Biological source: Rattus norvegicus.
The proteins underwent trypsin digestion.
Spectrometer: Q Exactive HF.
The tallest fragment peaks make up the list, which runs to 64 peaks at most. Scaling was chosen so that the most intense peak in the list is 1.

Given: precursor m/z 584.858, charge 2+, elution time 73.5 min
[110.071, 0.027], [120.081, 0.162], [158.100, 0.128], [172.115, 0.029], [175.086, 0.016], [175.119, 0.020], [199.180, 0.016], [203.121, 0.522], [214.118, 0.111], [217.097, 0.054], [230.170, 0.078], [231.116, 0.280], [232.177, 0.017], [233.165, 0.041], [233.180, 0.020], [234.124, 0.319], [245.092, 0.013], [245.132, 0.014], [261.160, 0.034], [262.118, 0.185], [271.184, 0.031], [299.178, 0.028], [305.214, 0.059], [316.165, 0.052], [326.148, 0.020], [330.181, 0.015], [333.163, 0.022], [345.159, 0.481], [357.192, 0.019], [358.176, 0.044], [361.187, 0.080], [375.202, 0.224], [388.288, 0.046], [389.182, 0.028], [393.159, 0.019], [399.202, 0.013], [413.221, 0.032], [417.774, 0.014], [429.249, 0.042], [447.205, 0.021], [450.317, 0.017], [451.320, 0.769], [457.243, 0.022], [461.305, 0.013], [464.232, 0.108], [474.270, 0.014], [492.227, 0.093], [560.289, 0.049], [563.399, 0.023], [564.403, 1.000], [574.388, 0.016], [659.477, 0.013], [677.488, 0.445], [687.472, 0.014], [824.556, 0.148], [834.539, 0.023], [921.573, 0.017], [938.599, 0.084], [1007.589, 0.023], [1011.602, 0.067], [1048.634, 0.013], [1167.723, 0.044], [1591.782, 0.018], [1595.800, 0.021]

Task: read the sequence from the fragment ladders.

Neutral precursor mass: 1167.701 Da, from m/z 584.858 at charge 2+.

y ions, from the C-terminus, starting at water plus a proton (19.018):
y1 451.320: +432.302 = K(+304.21)
y2 564.403: +113.083 = L/I
y3 677.488: +113.085 = L/I
y4 824.556: +147.068 = F
y5 938.599: +114.043 = N
What remains between the final y ion and the whole peptide (MH+)? 230.11 = possibly E + T, or M + V (order not shown)

b ladder (N-terminus first), start = proton (1.007):
b2 231.116: +230.109 = possibly E + T, or M + V (order not shown)
b3 345.159: +114.043 = N
b4 492.227: +147.068 = F
From the last b ion to the whole peptide (MH+, less water): 658.47 = residues left unassigned

So far the sequence reads <gap 230.109>NFLLK(tmtpro), with masses in place of the unread parts. L is written for L/I.

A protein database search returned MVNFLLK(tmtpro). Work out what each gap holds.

230.109: MV, 230.109 by calculation
The peptide's calculated mass is 1167.701 Da.

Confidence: almost certain
Fragment assignments:
- 451.320: y1
- 564.403: y2
- 677.488: y3
- 824.556: y4
- 938.599: y5
- 231.116: b2
- 345.159: b3
- 492.227: b4
- 659.477: y3-H2O
- 921.573: y5-NH3
- 203.121: a2
- 464.232: a4
- 214.118: internal VN
- 233.165: internal FL-CO
- 234.124: internal NF-CO
- 261.160: internal FL
- 262.118: internal NF
- 361.187: internal VNF
- 375.202: internal NFL
- 474.270: internal VNFL
- 120.081: imm F
- 305.214: whole tag